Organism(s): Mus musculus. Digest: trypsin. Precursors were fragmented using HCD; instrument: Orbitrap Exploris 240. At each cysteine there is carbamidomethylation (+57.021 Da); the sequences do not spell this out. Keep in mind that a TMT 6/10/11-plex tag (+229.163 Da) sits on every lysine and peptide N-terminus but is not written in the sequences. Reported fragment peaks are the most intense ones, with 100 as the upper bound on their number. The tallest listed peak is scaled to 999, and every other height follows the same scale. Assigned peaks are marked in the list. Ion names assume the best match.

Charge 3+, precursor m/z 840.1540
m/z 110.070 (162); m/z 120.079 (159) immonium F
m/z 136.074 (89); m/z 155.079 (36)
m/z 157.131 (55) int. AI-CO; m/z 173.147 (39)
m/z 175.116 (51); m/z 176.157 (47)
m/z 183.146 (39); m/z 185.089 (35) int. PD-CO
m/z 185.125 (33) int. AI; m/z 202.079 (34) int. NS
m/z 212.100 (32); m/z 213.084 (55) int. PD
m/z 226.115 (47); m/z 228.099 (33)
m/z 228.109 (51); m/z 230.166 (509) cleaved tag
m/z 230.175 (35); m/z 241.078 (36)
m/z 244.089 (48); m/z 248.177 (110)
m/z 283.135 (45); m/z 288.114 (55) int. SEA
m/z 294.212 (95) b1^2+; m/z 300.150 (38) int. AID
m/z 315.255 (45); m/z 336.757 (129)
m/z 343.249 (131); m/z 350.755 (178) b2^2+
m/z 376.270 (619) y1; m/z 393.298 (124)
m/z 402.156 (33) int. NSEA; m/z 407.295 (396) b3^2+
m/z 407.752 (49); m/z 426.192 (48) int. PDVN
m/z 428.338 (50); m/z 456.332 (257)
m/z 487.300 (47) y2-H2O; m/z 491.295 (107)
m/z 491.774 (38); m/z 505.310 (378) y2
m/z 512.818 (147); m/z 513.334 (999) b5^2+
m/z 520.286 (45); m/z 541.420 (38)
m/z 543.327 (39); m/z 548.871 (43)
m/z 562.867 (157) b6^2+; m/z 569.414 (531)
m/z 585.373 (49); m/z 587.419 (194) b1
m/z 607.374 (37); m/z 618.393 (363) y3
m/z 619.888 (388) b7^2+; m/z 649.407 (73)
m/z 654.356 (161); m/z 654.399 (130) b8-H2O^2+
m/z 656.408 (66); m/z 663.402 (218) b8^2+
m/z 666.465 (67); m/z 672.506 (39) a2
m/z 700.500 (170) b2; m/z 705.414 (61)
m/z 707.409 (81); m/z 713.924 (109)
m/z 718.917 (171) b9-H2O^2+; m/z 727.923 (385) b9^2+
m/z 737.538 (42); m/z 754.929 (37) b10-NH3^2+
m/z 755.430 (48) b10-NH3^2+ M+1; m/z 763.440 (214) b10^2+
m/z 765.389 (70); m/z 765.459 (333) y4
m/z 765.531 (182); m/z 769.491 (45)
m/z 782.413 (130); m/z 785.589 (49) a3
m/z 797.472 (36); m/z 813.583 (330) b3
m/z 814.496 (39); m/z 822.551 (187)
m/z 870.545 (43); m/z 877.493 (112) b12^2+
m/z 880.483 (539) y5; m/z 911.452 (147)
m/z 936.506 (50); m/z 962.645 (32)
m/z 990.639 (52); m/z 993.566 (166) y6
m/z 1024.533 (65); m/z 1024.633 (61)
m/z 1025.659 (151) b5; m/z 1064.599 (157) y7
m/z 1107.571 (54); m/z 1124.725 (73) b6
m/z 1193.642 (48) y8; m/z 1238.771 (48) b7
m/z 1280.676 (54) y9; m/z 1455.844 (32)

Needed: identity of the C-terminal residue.
The residue is lysine (K).

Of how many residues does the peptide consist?
It has 16 residues.

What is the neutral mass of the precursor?
It is 2517.440 Da, since (m/z − 1.00728) × 3 gives that value.

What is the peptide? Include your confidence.
KLLPDVNSEAIDFLEK [very strong]

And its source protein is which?
Mitogen-activated protein kinase 4 (Mapk4, Q6P5G0), residues 276 to 291.

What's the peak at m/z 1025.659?
Ion b5 is the peak at m/z 1025.659: the first 5 residues (KLLPD), charge 1+.

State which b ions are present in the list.
b1, b2, b3, b5, b6, b7, b8, b9, b10 and b12.